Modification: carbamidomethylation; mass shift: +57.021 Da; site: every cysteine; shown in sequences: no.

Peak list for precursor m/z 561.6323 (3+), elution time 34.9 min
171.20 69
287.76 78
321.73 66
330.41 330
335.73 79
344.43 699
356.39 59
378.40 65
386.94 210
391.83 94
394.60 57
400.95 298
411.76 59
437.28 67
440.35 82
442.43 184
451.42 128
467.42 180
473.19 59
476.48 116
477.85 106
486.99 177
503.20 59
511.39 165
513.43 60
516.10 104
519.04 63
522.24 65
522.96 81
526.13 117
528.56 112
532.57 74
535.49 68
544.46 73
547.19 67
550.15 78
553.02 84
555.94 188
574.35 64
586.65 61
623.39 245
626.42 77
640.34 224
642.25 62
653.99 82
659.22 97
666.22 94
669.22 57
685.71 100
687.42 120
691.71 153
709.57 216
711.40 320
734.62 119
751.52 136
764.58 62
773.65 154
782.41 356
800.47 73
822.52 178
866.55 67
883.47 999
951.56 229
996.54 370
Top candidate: HKGHNIITAAEAHQR (confidence 99%)
Modified residues: none
Calculated monoisotopic mass: 1681.8761 Da
Mass error: -0.6 ppm
Matched intensity: 57%
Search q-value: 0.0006
Taxon: Pogona vitticeps
Stretches of unproven order: G3-N5, H13-R15
Fragment ions: 287.76 [b5++]; 344.43 [b6++]; 356.39 [y6++]; 400.95 [b7++]; 440.35 [y3]; 442.43 [y8++ or b8-H2O++]; 451.42 [b8++]; 477.85 [b9-H2O++]; 486.99 [b9++]; 511.39 [y4]; 513.43 [b10-H2O++]; 516.10 [y14+++]; 522.24 [b10++]; 574.35 [b5]; 623.39 [y5-NH3]; 640.34 [y5]; 687.42 [b6]; 709.57 [y13++]; 711.40 [y6]; 773.65 [y14++]; 782.41 [y7]; 800.47 [b7]; 883.47 [y8]; 996.54 [y9]

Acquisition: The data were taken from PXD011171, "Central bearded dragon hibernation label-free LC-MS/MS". Sample organism: Pogona vitticeps. The proteins had been digested by trypsin. Instrument = Orbitrap Fusion Lumos. Low-resolution MS/MS; allow 0.5 m/z on fragment masses.